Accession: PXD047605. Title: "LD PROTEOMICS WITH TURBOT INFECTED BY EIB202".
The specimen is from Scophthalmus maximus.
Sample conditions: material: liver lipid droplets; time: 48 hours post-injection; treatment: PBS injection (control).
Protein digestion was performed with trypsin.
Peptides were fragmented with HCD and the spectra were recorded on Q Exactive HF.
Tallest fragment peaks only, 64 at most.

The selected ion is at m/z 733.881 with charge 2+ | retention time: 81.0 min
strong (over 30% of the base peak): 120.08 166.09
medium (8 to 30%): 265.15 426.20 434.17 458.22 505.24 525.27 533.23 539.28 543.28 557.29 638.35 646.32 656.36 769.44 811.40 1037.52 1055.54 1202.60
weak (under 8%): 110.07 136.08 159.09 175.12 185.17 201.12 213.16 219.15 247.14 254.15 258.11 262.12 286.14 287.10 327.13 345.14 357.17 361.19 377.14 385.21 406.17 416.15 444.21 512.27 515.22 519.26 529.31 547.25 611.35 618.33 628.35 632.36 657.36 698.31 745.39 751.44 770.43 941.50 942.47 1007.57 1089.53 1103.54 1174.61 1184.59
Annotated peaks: 120.08 [imm F]; 166.09 [y1]; 185.17 [internal-VI-CO]; 201.12 [b2]; 213.16 [internal-VI]; 247.14 [y2-H2O]; 254.15 [b3-H2O]; 258.11 [internal-AGE]; 262.12 [internal-GGF]; 265.15 [y2]; 286.14 [internal-GEV]; 287.10 [internal-GDGG]; 345.14 [internal-SAGE]; 357.17 [internal-AGEV]; 361.19 [internal-GGFV]; 377.14 [internal-DGGF]; 458.22 [b5]; 539.28 [b6-H2O]; 557.29 [b6]; 638.35 [b7-H2O]; 656.36 [b7]; 698.31 [y7]; 751.44 [b8-H2O]; 769.44 [b8]; 811.40 [y8]; 941.50 [b10]; 1037.52 [b12-H2O]; 1055.54 [b12]; 1174.61 [a13]; 1184.59 [b13-H2O]; 1202.60 [b13]
Likeliest peptide: LSAGEVVIGDGGFVF, 99%
Modified residues: none; Elemental formula: C68H103N15O21; Share of listed intensity explained: 67%; Bonds covered: 9 of 14; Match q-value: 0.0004; Observed mass: 1465.747 Da; Peptide ends: one end was not made by the enzyme